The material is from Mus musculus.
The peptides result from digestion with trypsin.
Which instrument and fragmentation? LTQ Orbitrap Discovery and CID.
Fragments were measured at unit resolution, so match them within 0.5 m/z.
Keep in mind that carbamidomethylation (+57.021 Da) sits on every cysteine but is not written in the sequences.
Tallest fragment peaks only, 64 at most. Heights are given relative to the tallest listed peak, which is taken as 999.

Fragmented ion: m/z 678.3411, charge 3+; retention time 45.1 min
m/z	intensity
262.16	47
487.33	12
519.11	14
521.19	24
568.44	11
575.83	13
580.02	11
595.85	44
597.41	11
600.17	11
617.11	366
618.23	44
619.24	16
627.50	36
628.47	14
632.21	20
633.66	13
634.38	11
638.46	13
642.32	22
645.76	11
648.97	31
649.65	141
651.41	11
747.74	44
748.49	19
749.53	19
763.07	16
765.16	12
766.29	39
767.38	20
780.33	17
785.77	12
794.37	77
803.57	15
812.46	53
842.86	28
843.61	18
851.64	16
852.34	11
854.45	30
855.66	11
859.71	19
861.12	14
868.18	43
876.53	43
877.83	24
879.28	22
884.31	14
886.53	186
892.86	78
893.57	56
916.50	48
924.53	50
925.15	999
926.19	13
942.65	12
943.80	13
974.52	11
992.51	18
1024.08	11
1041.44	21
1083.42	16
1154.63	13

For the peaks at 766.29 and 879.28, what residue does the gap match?
That is a gap of 112.99, so it matches leucine or isoleucine (L/I) (residue mass 113.08).

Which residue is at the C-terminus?
Lysine, i.e. K.

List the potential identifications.
SPPQEQINM[Oxidation]LLNFKDDK, 99%

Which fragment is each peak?
ion	m/z
y(2)	262.16
y(15)^3	617.11
y(10)^2	627.50
y(16)^3	649.65
y(12)^2	747.74
y(6)	766.29
y(6) 13C	767.38
y(13)^2	812.46
y(7)	879.28
b(15)^2	886.53
y(15)^2	925.15
b(9)	1041.44

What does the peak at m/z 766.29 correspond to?
Peak at m/z 766.29, assigned y(6): the last 6 residues (NFKDDK), charge 1+.

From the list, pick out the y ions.
y2, y6, y7, y10, y12, y13, y15 and y16.

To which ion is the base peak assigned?
m/z 925.15 corresponds to y(15)^2, i.e. the last 15 residues (PQEQINMLLNFKDDK), charge 2+.